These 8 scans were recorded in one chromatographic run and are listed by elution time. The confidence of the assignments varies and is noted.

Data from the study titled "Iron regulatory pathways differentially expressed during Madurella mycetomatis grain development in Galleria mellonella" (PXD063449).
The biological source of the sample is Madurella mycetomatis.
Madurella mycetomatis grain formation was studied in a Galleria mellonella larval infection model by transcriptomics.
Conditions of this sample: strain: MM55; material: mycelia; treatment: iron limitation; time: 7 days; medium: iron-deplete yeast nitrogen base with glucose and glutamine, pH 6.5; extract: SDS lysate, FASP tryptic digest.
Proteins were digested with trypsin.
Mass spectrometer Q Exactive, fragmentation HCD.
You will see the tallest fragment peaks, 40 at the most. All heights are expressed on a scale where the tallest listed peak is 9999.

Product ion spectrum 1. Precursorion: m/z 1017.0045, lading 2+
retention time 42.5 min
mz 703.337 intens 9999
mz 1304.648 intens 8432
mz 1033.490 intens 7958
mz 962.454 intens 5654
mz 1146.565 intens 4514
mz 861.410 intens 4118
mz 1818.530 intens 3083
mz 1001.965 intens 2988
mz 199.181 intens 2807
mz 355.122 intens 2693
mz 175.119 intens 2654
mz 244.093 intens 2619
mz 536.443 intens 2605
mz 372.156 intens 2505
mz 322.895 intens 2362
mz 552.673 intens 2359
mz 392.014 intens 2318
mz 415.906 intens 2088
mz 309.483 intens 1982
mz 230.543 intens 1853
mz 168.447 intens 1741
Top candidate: LIQDQMGTLATSAPTESNR - 90%
Mods: none
Precursor error: +2.4 ppm
From protein: E3 ubiquitin-protein ligase Praja-2 (MMYC01_206405, A0A175VZG4)
Observed mass: 2031.994 Da
Peak labels:
mz 703.337 intens 9999 [y6]
mz 1304.648 intens 8432 [y13]
mz 1033.490 intens 7958 [y10]
mz 962.454 intens 5654 [y9]
mz 1146.565 intens 4514 [y11]
mz 861.410 intens 4118 [y8]
mz 1818.530 intens 3083 [unknown]
mz 1001.965 intens 2988 [unknown]
mz 199.181 intens 2807 [a2]
mz 355.122 intens 2693 [unknown]
mz 175.119 intens 2654 [y1]
mz 244.093 intens 2619 [QD internal]
mz 536.443 intens 2605 [unknown]
mz 372.156 intens 2505 [unknown]
mz 322.895 intens 2362 [unknown]
mz 552.673 intens 2359 [unknown]
mz 392.014 intens 2318 [unknown]
mz 415.906 intens 2088 [unknown]
mz 309.483 intens 1982 [unknown]
mz 230.543 intens 1853 [unknown]
mz 168.447 intens 1741 [unknown]

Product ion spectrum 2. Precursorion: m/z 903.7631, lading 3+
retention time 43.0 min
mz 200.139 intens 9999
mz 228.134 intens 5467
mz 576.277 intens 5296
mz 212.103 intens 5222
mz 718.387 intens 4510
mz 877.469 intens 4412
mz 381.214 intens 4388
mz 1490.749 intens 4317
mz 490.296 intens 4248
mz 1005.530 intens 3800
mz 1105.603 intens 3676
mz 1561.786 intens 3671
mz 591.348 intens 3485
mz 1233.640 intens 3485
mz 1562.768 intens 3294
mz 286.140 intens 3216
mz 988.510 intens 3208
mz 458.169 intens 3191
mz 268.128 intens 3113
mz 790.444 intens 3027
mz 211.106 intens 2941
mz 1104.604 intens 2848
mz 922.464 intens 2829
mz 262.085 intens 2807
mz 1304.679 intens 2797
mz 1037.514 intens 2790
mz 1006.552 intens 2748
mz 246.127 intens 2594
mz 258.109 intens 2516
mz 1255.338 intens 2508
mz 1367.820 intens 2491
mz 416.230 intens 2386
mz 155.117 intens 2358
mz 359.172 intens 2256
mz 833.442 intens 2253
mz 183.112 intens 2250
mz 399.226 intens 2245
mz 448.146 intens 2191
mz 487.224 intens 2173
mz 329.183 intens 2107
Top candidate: NLTC[Carbamidomethyl]LSNMDVAGEAEVQSAQTGGTKK - 90%
Mods: carbamidomethylation on C4
Precursor error: -2.6 ppm
From protein: Aminopeptidase (MMYC01_204192, A0A175W353)
Observed mass: 2708.267 Da
Peak labels:
mz 200.139 intens 9999 [a2]
mz 228.134 intens 5467 [b2]
mz 576.277 intens 5296 [unknown]
mz 212.103 intens 5222 [unknown]
mz 718.387 intens 4510 [unknown]
mz 877.469 intens 4412 [y9]
mz 381.214 intens 4388 [unknown]
mz 1490.749 intens 4317 [y15]
mz 490.296 intens 4248 [y5]
mz 1005.530 intens 3800 [y10]
mz 1105.603 intens 3676 [y11 M+1]
mz 1561.786 intens 3671 [y16]
mz 591.348 intens 3485 [y6]
mz 1233.640 intens 3485 [y12]
mz 1562.768 intens 3294 [unknown]
mz 286.140 intens 3216 [DVA internal]
mz 988.510 intens 3208 [y10-17]
mz 458.169 intens 3191 [unknown]
mz 268.128 intens 3113 [unknown]
mz 790.444 intens 3027 [y8]
mz 211.106 intens 2941 [b2-17]
mz 1104.604 intens 2848 [y11]
mz 922.464 intens 2829 [unknown]
mz 262.085 intens 2807 [TC[Carbamidomethyl] internal]
mz 1304.679 intens 2797 [y13]
mz 1037.514 intens 2790 [unknown]
mz 1006.552 intens 2748 [unknown]
mz 246.127 intens 2594 [unknown]
mz 258.109 intens 2516 [AGE internal]
mz 1255.338 intens 2508 [unknown]
mz 1367.820 intens 2491 [unknown]
mz 416.230 intens 2386 [unknown]
mz 155.117 intens 2358 [unknown]
mz 359.172 intens 2256 [unknown]
mz 833.442 intens 2253 [unknown]
mz 183.112 intens 2250 [unknown]
mz 399.226 intens 2245 [unknown]
mz 448.146 intens 2191 [unknown]
mz 487.224 intens 2173 [unknown]
mz 329.183 intens 2107 [b3]

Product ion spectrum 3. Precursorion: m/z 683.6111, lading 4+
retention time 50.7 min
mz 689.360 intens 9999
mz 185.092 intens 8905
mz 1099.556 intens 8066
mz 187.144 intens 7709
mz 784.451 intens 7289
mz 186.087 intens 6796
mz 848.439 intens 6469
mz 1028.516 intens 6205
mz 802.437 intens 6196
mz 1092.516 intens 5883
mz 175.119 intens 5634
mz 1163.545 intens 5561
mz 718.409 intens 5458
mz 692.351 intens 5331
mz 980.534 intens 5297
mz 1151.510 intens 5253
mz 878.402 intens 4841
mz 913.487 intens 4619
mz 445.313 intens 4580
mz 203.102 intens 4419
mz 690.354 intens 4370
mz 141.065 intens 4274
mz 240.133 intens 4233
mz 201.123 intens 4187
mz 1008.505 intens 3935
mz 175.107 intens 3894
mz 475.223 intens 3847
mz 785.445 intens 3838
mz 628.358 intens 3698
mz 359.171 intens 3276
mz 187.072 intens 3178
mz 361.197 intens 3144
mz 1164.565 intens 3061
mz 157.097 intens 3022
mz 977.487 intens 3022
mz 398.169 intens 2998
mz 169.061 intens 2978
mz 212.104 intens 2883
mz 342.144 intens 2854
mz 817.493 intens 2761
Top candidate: ANVDLDINKNEVQAVQYVSADGLKK - 60%
Observed mass: 2730.415 Da
Peak labels:
mz 689.360 intens 9999 [unknown]
mz 185.092 intens 8905 [unknown]
mz 1099.556 intens 8066 [unknown]
mz 187.144 intens 7709 [unknown]
mz 784.451 intens 7289 [unknown]
mz 186.087 intens 6796 [b2]
mz 848.439 intens 6469 [unknown]
mz 1028.516 intens 6205 [unknown]
mz 802.437 intens 6196 [unknown]
mz 1092.516 intens 5883 [unknown]
mz 175.119 intens 5634 [unknown]
mz 1163.545 intens 5561 [unknown]
mz 718.409 intens 5458 [y7]
mz 692.351 intens 5331 [unknown]
mz 980.534 intens 5297 [y9]
mz 1151.510 intens 5253 [unknown]
mz 878.402 intens 4841 [unknown]
mz 913.487 intens 4619 [unknown]
mz 445.313 intens 4580 [y4]
mz 203.102 intens 4419 [unknown]
mz 690.354 intens 4370 [unknown]
mz 141.065 intens 4274 [unknown]
mz 240.133 intens 4233 [unknown]
mz 201.123 intens 4187 [unknown]
mz 1008.505 intens 3935 [unknown]
mz 175.107 intens 3894 [unknown]
mz 475.223 intens 3847 [unknown]
mz 785.445 intens 3838 [unknown]
mz 628.358 intens 3698 [unknown]
mz 359.171 intens 3276 [unknown]
mz 187.072 intens 3178 [unknown]
mz 361.197 intens 3144 [unknown]
mz 1164.565 intens 3061 [unknown]
mz 157.097 intens 3022 [unknown]
mz 977.487 intens 3022 [unknown]
mz 398.169 intens 2998 [unknown]
mz 169.061 intens 2978 [b2-17]
mz 212.104 intens 2883 [unknown]
mz 342.144 intens 2854 [unknown]
mz 817.493 intens 2761 [unknown]

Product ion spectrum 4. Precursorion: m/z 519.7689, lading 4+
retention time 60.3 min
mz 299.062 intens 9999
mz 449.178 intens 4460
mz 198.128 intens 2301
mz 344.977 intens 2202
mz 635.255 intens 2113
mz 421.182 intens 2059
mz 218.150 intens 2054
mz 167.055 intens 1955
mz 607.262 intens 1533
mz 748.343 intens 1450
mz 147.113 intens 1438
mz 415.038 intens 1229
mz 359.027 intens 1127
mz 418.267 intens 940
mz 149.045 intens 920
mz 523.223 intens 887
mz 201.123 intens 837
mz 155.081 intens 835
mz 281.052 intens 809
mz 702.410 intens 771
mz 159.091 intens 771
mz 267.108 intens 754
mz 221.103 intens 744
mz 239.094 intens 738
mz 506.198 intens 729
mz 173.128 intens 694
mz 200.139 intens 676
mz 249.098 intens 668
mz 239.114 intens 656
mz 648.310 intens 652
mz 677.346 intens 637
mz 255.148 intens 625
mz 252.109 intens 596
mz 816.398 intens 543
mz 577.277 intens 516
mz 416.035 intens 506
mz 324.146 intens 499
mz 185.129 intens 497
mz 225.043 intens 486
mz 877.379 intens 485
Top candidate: EAEHWLEQLTHNAVSIAK - 60%
Observed mass: 2075.046 Da
Peak labels:
mz 299.062 intens 9999 [unknown]
mz 449.178 intens 4460 [b4-18]
mz 198.128 intens 2301 [unknown]
mz 344.977 intens 2202 [unknown]
mz 635.255 intens 2113 [b5-18]
mz 421.182 intens 2059 [unknown]
mz 218.150 intens 2054 [y2]
mz 167.055 intens 1955 [unknown]
mz 607.262 intens 1533 [unknown]
mz 748.343 intens 1450 [b6-18]
mz 147.113 intens 1438 [y1]
mz 415.038 intens 1229 [unknown]
mz 359.027 intens 1127 [unknown]
mz 418.267 intens 940 [y4]
mz 149.045 intens 920 [unknown]
mz 523.223 intens 887 [unknown]
mz 201.123 intens 837 [y2-17]
mz 155.081 intens 835 [unknown]
mz 281.052 intens 809 [unknown]
mz 702.410 intens 771 [y7]
mz 159.091 intens 771 [W immonium]
mz 267.108 intens 754 [unknown]
mz 221.103 intens 744 [unknown]
mz 239.094 intens 738 [unknown]
mz 506.198 intens 729 [unknown]
mz 173.128 intens 694 [unknown]
mz 200.139 intens 676 [y2-18]
mz 249.098 intens 668 [unknown]
mz 239.114 intens 656 [unknown]
mz 648.310 intens 652 [unknown]
mz 677.346 intens 637 [unknown]
mz 255.148 intens 625 [unknown]
mz 252.109 intens 596 [unknown]
mz 816.398 intens 543 [unknown]
mz 577.277 intens 516 [unknown]
mz 416.035 intens 506 [unknown]
mz 324.146 intens 499 [unknown]
mz 185.129 intens 497 [unknown]
mz 225.043 intens 486 [unknown]
mz 877.379 intens 485 [b7-18]

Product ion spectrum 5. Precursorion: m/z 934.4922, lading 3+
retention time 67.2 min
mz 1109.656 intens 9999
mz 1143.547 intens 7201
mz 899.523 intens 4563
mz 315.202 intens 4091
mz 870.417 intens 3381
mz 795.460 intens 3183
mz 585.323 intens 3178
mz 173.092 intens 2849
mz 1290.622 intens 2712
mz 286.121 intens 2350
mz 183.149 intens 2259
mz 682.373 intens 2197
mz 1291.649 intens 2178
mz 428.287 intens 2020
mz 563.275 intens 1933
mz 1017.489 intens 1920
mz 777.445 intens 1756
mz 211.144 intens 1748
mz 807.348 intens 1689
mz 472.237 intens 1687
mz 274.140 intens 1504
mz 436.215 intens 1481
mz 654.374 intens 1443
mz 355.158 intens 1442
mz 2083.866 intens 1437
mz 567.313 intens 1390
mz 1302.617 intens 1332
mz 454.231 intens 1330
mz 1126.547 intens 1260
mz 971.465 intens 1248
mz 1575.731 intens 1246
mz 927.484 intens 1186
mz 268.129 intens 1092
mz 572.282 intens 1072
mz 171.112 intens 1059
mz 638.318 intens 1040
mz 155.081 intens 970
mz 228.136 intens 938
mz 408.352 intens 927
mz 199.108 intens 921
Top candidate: TATPIKGEETDFMATVPLPTSSVLPAK - 90%
Mods: none
Precursor error: -0.7 ppm
From protein: Mannose-1-phosphate guanyltransferase (MMYC01_202006, A0A175W5S9)
Observed mass: 2800.455 Da
Peak labels:
mz 1109.656 intens 9999 [y11]
mz 1143.547 intens 7201 [b11]
mz 899.523 intens 4563 [y9]
mz 315.202 intens 4091 [y3]
mz 870.417 intens 3381 [unknown]
mz 795.460 intens 3183 [unknown]
mz 585.323 intens 3178 [PTSSVL internal]
mz 173.092 intens 2849 [b2]
mz 1290.622 intens 2712 [b12]
mz 286.121 intens 2350 [unknown]
mz 183.149 intens 2259 [PI-28 internal]
mz 682.373 intens 2197 [unknown]
mz 1291.649 intens 2178 [unknown]
mz 428.287 intens 2020 [y4]
mz 563.275 intens 1933 [b11-18^2]
mz 1017.489 intens 1920 [unknown]
mz 777.445 intens 1756 [unknown]
mz 211.144 intens 1748 [PI internal]
mz 807.348 intens 1689 [unknown]
mz 472.237 intens 1687 [PTSSV internal]
mz 274.140 intens 1504 [b3]
mz 436.215 intens 1481 [unknown]
mz 654.374 intens 1443 [unknown]
mz 355.158 intens 1442 [unknown]
mz 2083.866 intens 1437 [unknown]
mz 567.313 intens 1390 [unknown]
mz 1302.617 intens 1332 [unknown]
mz 454.231 intens 1330 [unknown]
mz 1126.547 intens 1260 [unknown]
mz 971.465 intens 1248 [unknown]
mz 1575.731 intens 1246 [b15-18]
mz 927.484 intens 1186 [b9]
mz 268.129 intens 1092 [unknown]
mz 572.282 intens 1072 [b11^2]
mz 171.112 intens 1059 [TP-28 internal]
mz 638.318 intens 1040 [unknown]
mz 155.081 intens 970 [b2-18]
mz 228.136 intens 938 [unknown]
mz 408.352 intens 927 [unknown]
mz 199.108 intens 921 [TP internal]

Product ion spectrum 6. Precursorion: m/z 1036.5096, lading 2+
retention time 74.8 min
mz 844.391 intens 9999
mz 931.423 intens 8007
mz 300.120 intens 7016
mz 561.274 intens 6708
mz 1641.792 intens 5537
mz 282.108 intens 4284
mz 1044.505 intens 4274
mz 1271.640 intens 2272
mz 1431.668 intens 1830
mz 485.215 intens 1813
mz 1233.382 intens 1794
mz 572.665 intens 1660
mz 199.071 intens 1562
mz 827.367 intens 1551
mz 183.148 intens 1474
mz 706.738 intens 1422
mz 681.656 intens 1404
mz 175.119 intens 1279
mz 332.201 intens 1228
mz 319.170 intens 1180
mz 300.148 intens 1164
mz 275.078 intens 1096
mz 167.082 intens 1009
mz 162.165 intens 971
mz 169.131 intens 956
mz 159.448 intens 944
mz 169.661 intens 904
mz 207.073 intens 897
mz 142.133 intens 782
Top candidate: DTTLPIC[Carbamidomethyl]NLLSPADNQSGR - 99%
Mods: carbamidomethylation on C7
Precursor error: +2.0 ppm
From protein: Chitin synthase export chaperone (MMYC01_207111, A0A175VS90)
Observed mass: 2071.005 Da
Peak labels:
mz 844.391 intens 9999 [y8]
mz 931.423 intens 8007 [y9]
mz 300.120 intens 7016 [b3-18]
mz 561.274 intens 6708 [y5]
mz 1641.792 intens 5537 [y15]
mz 282.108 intens 4284 [unknown]
mz 1044.505 intens 4274 [y10]
mz 1271.640 intens 2272 [y12]
mz 1431.668 intens 1830 [y13]
mz 485.215 intens 1813 [PIC[Carbamidomethyl]N internal]
mz 1233.382 intens 1794 [unknown]
mz 572.665 intens 1660 [unknown]
mz 199.071 intens 1562 [b2-18]
mz 827.367 intens 1551 [y8-17]
mz 183.148 intens 1474 [unknown]
mz 706.738 intens 1422 [unknown]
mz 681.656 intens 1404 [unknown]
mz 175.119 intens 1279 [y1]
mz 332.201 intens 1228 [unknown]
mz 319.170 intens 1180 [y3]
mz 300.148 intens 1164 [unknown]
mz 275.078 intens 1096 [unknown]
mz 167.082 intens 1009 [unknown]
mz 162.165 intens 971 [unknown]
mz 169.131 intens 956 [unknown]
mz 159.448 intens 944 [unknown]
mz 169.661 intens 904 [unknown]
mz 207.073 intens 897 [unknown]
mz 142.133 intens 782 [unknown]

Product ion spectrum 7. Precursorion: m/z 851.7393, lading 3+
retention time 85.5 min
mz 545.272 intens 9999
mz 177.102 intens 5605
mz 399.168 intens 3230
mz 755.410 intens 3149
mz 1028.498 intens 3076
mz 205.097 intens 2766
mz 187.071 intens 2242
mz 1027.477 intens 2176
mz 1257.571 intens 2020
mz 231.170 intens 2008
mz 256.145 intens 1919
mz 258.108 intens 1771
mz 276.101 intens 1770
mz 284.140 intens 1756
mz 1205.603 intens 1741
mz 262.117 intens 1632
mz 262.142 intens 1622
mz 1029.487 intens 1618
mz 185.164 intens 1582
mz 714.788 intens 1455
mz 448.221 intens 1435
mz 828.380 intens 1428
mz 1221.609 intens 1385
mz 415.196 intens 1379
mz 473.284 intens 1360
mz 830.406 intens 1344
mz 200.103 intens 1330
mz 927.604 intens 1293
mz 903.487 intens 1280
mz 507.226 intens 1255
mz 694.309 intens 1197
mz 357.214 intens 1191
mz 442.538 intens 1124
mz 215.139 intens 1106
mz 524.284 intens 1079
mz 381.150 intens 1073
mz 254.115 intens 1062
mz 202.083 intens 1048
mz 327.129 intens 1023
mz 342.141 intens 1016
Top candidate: GFGEAETLDQHFGYVFPLPWDK - 90%
Mods: none
Precursor error: -2.0 ppm
From protein: Tetratricopeptide repeat protein 4 (MMYC01_208700, A0A175VTE7)
Observed mass: 2552.196 Da
Peak labels:
mz 545.272 intens 9999 [y4]
mz 177.102 intens 5605 [a2]
mz 399.168 intens 3230 [PWD internal]
mz 755.410 intens 3149 [y6]
mz 1028.498 intens 3076 [unknown]
mz 205.097 intens 2766 [b2]
mz 187.071 intens 2242 [unknown]
mz 1027.477 intens 2176 [unknown]
mz 1257.571 intens 2020 [unknown]
mz 231.170 intens 2008 [unknown]
mz 256.145 intens 1919 [unknown]
mz 258.108 intens 1771 [GEA internal]
mz 276.101 intens 1770 [unknown]
mz 284.140 intens 1756 [unknown]
mz 1205.603 intens 1741 [unknown]
mz 262.117 intens 1632 [b3]
mz 262.142 intens 1622 [y2]
mz 1029.487 intens 1618 [unknown]
mz 185.164 intens 1582 [unknown]
mz 714.788 intens 1455 [unknown]
mz 448.221 intens 1435 [y3]
mz 828.380 intens 1428 [unknown]
mz 1221.609 intens 1385 [y10]
mz 415.196 intens 1379 [unknown]
mz 473.284 intens 1360 [unknown]
mz 830.406 intens 1344 [unknown]
mz 200.103 intens 1330 [unknown]
mz 927.604 intens 1293 [unknown]
mz 903.487 intens 1280 [unknown]
mz 507.226 intens 1255 [unknown]
mz 694.309 intens 1197 [unknown]
mz 357.214 intens 1191 [unknown]
mz 442.538 intens 1124 [unknown]
mz 215.139 intens 1106 [unknown]
mz 524.284 intens 1079 [unknown]
mz 381.150 intens 1073 [DQH internal]
mz 254.115 intens 1062 [unknown]
mz 202.083 intens 1048 [unknown]
mz 327.129 intens 1023 [unknown]
mz 342.141 intens 1016 [unknown]

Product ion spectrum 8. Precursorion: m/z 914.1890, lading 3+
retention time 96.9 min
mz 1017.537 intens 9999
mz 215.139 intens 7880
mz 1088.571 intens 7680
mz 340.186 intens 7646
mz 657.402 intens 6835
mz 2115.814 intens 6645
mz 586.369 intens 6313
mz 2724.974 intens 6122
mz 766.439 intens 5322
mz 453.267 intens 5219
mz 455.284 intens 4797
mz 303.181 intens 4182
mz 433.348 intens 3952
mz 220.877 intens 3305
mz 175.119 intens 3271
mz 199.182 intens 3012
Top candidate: LTGLVSVPSLGLLTTSLAGSTDAAIVQR - 90%
Mods: none
Precursor error: +2.5 ppm
From protein: Saccharopine dehydrogenase-like oxidoreductase (MMYC01_200266, A0A175WHN5)
Observed mass: 2739.545 Da
Peak labels:
mz 1017.537 intens 9999 [y10]
mz 215.139 intens 7880 [b2]
mz 1088.571 intens 7680 [y11]
mz 340.186 intens 7646 [unknown]
mz 657.402 intens 6835 [y6]
mz 2115.814 intens 6645 [unknown]
mz 586.369 intens 6313 [y5]
mz 2724.974 intens 6122 [unknown]
mz 766.439 intens 5322 [unknown]
mz 453.267 intens 5219 [unknown]
mz 455.284 intens 4797 [unknown]
mz 303.181 intens 4182 [y2]
mz 433.348 intens 3952 [unknown]
mz 220.877 intens 3305 [unknown]
mz 175.119 intens 3271 [y1]
mz 199.182 intens 3012 [unknown]